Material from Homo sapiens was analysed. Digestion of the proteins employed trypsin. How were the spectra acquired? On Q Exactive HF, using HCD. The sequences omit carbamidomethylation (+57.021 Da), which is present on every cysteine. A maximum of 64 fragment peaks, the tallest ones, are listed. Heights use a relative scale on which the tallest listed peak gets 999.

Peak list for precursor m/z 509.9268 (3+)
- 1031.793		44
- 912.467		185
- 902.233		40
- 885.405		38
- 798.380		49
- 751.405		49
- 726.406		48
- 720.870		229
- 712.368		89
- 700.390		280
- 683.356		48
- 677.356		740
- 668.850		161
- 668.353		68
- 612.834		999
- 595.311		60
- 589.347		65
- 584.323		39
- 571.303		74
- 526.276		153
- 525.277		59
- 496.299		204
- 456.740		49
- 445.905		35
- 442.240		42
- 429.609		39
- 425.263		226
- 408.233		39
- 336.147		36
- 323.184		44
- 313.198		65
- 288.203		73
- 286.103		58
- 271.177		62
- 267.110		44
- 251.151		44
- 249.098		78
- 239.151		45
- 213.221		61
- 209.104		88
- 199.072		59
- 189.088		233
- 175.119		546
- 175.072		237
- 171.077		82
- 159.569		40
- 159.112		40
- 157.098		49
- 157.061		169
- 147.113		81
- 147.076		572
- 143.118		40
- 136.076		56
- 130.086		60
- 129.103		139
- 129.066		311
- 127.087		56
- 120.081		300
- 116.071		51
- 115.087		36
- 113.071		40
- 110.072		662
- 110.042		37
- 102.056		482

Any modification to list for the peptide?
No modification to report.

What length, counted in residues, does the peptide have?
Its length is 14 residues.

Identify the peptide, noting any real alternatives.
* SSEGVRPDGFAHIR, probability 0.99

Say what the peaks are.
175.119 y1+, 288.203 y2+, 425.263 y3+, 496.299 y4+, 700.390 y6+, 912.467 y8+, 456.740 y8++, 584.323 y10++, 612.834 y11++, 677.356 y12++, 720.870 y13++, 175.072 b2+, 885.405 b9+, 271.177 y2-NH3+, 408.233 y3-NH3+, 683.356 y6-NH3+, 526.276 y9-NH3++, 668.353 y12-H2O++, 157.061 b2-H2O+, 286.103 b3-H2O+, 147.076 a2+, 129.103 int(GV-CO), 157.098 int(GV), 209.104 int(AH), 251.151 int(HI), 313.198 int(GVR), 442.240 int(EGVR), 102.056 imm. E, 110.072 imm. H, 120.081 imm. F

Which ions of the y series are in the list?
y1, y2, y3, y4, y6, y8, y10, y11, y12 and y13.

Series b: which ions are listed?
b2 and b9.

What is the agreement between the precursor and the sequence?
Taking 509.9269 as the calculated m/z, the error equals -0.3 ppm.